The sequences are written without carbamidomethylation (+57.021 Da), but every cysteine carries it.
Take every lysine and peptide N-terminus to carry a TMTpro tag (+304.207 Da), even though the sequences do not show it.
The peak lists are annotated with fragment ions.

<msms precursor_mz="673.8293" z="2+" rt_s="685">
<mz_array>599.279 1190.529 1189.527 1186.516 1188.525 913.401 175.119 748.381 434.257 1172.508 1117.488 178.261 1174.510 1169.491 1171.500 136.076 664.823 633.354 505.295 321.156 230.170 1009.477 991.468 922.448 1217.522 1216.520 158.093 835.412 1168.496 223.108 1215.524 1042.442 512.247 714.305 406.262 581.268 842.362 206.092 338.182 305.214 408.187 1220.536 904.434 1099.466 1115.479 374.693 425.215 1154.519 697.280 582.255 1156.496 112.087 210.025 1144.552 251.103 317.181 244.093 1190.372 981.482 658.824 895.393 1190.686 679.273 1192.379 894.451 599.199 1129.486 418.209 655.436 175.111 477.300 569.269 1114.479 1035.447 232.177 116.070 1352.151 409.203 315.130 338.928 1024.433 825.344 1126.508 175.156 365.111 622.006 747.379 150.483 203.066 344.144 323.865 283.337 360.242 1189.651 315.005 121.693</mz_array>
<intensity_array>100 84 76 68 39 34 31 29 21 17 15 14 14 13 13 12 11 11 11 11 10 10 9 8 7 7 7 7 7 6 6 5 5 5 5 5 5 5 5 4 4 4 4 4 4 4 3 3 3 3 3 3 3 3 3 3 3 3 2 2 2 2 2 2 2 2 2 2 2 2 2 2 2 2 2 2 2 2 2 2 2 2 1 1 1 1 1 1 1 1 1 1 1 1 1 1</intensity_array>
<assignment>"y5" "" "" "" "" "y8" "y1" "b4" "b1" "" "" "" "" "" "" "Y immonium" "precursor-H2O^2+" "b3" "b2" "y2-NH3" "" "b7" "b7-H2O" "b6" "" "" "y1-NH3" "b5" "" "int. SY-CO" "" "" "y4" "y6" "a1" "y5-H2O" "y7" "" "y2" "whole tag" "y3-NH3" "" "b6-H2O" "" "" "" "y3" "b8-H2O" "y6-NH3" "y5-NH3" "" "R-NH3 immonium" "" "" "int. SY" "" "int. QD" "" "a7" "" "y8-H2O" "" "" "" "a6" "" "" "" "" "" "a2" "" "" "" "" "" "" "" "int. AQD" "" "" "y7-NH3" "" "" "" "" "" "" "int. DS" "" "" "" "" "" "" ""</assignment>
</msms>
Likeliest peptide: EAQDSSSYR
Certainty: firm, 99%
Calculated monoisotopic mass: 1345.6435 Da | Mass error: +0.4 ppm | Share of listed intensity explained: 45% | Bonds covered: 8 of 8 | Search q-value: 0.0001 | Source protein: LIM and SH3 domain protein 1 (Lasp1, Q61792) | Organism: Mus musculus

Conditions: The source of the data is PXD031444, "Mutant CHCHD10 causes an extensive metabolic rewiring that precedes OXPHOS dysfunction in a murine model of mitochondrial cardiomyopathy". Organism: Mus musculus. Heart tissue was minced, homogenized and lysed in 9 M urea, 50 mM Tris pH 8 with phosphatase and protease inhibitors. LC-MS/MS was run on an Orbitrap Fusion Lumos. Experimental condition: material: heart. The peptides result from digestion with trypsin. Peptides were fragmented with HCD and the spectra were recorded on Orbitrap Fusion Lumos.